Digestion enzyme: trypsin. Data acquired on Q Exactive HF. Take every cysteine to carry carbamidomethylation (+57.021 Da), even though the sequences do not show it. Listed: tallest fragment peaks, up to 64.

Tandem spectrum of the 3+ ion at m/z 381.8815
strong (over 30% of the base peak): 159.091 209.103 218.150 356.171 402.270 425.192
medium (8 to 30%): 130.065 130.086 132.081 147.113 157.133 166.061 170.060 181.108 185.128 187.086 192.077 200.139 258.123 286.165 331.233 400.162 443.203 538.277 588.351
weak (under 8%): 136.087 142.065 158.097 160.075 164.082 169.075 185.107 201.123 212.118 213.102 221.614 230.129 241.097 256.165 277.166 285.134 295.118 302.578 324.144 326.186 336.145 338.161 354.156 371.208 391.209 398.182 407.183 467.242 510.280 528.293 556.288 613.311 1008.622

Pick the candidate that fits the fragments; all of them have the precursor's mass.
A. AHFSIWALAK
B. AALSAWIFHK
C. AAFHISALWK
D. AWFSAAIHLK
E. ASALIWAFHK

Candidate A. Number of matched b and y ions: 9 for A, 2 for B, 1 for C, 2 for D and 1 for E.

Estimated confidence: almost certain
Annotation: y1-NH3 (130.086), y1 (147.113), internal-AL-CO (157.133), imm W (159.091), a2 (181.108), internal-AL (185.128), y2-H2O (200.139), y2-NH3 (201.123), b2 (209.103), b4-H2O^2 (213.102), y2 (218.150), internal-WA-CO (230.129), internal-ALA (256.165), internal-WA (258.123), internal-HF (285.134), y5-NH3^2 (286.165), y3 (331.233), b3-H2O (338.161), b3 (356.171), internal-IWA (371.208), y4 (402.270), b4-H2O (425.192), b4 (443.203), a5 (528.293), b5-H2O (538.277), b5 (556.288), y5 (588.351)